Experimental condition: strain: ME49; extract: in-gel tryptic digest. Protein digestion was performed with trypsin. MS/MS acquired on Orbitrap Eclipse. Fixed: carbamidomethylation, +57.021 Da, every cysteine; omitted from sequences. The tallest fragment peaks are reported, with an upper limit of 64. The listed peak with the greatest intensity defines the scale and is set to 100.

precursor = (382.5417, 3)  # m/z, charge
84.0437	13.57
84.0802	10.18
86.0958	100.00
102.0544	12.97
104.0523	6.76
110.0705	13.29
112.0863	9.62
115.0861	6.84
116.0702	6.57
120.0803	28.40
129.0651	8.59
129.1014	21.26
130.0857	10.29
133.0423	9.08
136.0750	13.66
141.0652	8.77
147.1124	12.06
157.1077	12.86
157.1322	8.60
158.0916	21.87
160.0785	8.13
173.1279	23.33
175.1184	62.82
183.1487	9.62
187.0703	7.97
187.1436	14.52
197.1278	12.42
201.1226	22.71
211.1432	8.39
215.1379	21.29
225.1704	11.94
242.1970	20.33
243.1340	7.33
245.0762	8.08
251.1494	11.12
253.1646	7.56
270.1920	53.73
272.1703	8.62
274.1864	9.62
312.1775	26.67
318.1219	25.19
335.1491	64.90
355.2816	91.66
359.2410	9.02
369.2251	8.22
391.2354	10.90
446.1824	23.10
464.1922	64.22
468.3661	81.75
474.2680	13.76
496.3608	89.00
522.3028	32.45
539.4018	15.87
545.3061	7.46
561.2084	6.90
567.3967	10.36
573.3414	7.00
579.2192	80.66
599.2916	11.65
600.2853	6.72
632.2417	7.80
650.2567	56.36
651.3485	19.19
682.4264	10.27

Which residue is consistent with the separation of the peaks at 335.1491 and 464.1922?
The distance between the peaks is 129.0431, which fits the residue mass of glutamate (E), 129.0426.

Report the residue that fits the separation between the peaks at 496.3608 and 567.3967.
The gap is 71.0359, which matches alanine (A), residue mass 71.0371.

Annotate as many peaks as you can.
175.1184: y1, 335.1491: y2, 464.1922: y3, 579.2192: y4, 650.2567: y5, 270.1920: b2, 496.3608: b4, 567.3967: b5, 682.4264: b6, 157.1077: y1-H2O, 158.0916: y1-NH3, 318.1219: y2-NH3, 446.1824: y3-H2O, 561.2084: y4-H2O, 632.2417: y5-H2O, 253.1646: b2-NH3, 242.1970: a2, 355.2816: a3, 468.3661: a4, 539.4018: a5, 187.0703: AD internal, 245.0762: DE internal, 84.0437: Imm-E-H2O, 86.0958: Imm-L/I, 102.0544: Imm-E, 112.0863: Imm-R-NH3, 133.0423: Imm-C(cam)

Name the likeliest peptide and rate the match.
RLILADECR
Confidence: firm

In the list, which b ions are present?
b2, b4, b5 and b6.

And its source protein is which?
Chaperonin cpn60, putative (TGME49_240600, A0A125YM67), residues 98 to 106.